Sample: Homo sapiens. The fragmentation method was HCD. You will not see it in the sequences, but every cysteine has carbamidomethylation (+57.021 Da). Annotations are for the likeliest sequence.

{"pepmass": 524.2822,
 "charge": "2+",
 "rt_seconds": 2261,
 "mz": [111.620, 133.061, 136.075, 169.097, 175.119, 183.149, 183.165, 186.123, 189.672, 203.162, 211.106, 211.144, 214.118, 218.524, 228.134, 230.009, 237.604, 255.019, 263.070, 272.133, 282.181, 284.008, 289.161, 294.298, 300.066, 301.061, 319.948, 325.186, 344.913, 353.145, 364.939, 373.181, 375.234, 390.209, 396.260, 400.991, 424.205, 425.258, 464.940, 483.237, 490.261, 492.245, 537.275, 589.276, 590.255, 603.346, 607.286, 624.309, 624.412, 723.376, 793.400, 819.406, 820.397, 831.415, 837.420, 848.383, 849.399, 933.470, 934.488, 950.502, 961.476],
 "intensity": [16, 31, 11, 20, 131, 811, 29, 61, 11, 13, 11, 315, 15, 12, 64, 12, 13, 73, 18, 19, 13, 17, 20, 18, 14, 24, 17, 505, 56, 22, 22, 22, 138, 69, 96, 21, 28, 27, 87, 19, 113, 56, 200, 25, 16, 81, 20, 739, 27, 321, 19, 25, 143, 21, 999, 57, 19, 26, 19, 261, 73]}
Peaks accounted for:
175.119 y_1 +R
289.161 y_2 +N
390.209 y_3 +T
537.275 y_4 +F
624.309 y_5 +S
723.376 y_6 +V
837.420 y_7 +N
950.502 y_8 +L
211.144 b_2 +PL
325.186 b_3 +N
272.133 y_2-17
373.181 y_3-17
607.286 y_5-17
819.406 y_7-18
820.397 y_7-17
933.470 y_8-17
183.149 a_2
186.123 internal NV-28
214.118 internal NV
228.134 internal LN
Shortlist: {"PLNVSFTNR": "confident, 99%"}
Elemental formula: C46H74N14O14; Theoretical neutral mass: 1046.5509 Da; Taxon: Homo sapiens; Residues the ladder does not order: none